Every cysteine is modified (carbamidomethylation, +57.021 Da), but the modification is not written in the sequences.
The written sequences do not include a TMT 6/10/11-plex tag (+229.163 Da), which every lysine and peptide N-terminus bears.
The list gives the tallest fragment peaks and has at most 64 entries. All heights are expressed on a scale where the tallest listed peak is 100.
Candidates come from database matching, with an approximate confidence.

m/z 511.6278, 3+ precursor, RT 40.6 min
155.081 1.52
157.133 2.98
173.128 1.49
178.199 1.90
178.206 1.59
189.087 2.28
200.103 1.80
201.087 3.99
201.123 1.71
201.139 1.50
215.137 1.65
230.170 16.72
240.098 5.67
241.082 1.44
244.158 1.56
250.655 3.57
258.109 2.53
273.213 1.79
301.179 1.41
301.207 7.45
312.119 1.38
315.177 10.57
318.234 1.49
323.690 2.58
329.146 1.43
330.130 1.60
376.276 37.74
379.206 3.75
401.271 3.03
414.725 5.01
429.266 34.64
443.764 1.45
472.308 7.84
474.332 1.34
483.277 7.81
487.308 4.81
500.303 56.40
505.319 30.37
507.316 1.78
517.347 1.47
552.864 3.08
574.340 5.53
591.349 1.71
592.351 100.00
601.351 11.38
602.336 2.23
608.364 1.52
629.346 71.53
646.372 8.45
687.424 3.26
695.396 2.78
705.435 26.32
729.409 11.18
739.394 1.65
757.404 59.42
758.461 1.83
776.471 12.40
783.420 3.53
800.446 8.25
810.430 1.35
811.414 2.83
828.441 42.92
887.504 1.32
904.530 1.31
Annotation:
173.128: LS-CO internal
200.103: QA internal
201.087: AE internal
201.123: LS internal
230.170: whole tag
240.098: EQ-H2O internal
244.158: y2-H2O++
258.109: EQ internal
273.213: a1
301.207: b1
329.146: QAE internal
376.276: y1
401.271: a2
429.266: b2
443.764: y6-H2O++
472.308: a3
483.277: b3-NH3
487.308: y2-H2O
500.303: b3
505.319: y2
574.340: y3-H2O
592.351: y3
601.351: a4
629.346: b4
687.424: y4-H2O
705.435: y4
729.409: a5
739.394: b5-H2O
757.404: b5
758.461: y5-H2O
776.471: y5
800.446: a6
810.430: b6-H2O
811.414: b6-NH3
828.441: b6
887.504: y6-NH3
904.530: y6
Proposed peptide: AQAEQALSEK
Probability: 99%
Chemical formula: C60[13C]8H115N15[15N]2O22
Protein match: Melanoma inhibitory activity protein 2 (Mia2, Q91ZV0)
Protein's organism: Mus musculus
Order taken from the database: none

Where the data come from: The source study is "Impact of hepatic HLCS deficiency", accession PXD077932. The sample was sourced from Mus musculus. Recorded for this sample: run type: fraction series; material: liver; genotype: Hlcs floxed; time: 24 h fasted; tmt mix: eGFP-injected control and iCre-injected Hlcs liver knockout; fraction: 17. The proteins were cleaved with trypsin. Mass spectrometer: Orbitrap Fusion Lumos. Fragmentation method: HCD.